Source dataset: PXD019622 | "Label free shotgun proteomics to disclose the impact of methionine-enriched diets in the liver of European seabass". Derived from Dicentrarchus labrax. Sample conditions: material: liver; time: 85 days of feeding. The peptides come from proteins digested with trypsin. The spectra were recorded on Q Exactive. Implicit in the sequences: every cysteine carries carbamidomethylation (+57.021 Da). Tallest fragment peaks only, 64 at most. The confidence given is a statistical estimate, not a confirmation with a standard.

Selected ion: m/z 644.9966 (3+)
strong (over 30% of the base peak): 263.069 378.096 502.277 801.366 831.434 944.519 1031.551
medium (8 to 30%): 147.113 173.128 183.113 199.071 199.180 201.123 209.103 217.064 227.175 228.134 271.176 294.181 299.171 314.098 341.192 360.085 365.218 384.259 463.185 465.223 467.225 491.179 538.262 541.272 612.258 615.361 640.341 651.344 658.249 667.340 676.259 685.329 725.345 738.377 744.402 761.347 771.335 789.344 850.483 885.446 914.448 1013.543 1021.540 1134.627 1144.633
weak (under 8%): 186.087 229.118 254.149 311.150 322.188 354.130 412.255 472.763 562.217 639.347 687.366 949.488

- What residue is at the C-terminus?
  Residue: lysine (K).

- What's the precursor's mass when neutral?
  A neutral mass of 1931.968 Da follows from (m/z − 1.00728) × 3.

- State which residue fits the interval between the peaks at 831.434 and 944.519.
  Gap 113.085: leucine or isoleucine (L/I), residue mass 113.084.

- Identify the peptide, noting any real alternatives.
  M[Oxidation]DDLAGGLISLSELHAFK
P(correct): 99%

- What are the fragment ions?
  y1: 147.113
y2: 294.181
y3: 365.218
y3(2+): 183.113
y4: 502.277
y5: 615.361
y6: 744.402
y7: 831.434
y8: 944.519
y8(2+): 472.763
y9: 1031.551
y10: 1144.633
b2: 263.069
b3: 378.096
b4: 491.179
b5: 562.217
b7: 676.259
b8: 789.344
y9-H2O: 1013.543
b2-CH4SO: 199.071
b3-CH4SO: 314.098
b3-H2O: 360.085
b7-CH4SO: 612.258
b7-H2O: 658.249
b8-CH4SO: 725.345
b8-H2O: 771.335
a4: 463.185
a8: 761.347
int IS-CO: 173.128
int AGG: 186.087
int LI-CO: 199.180
int IS: 201.123
int HA: 209.103
int LI: 227.175
int GGL: 228.134
int DL: 229.118
int LAGG: 299.171
int LHA: 322.188
int SELH: 467.225

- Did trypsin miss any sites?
  None present.

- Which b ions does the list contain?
  b2, b3, b4, b5, b7 and b8.

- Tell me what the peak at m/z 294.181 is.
  Peak at m/z 294.181, assigned y2: the last 2 residues (FK), charge 1+.

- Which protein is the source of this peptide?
  Globin domain-containing protein (LOC127357144, A0A8P4KR17), residues 89 to 106.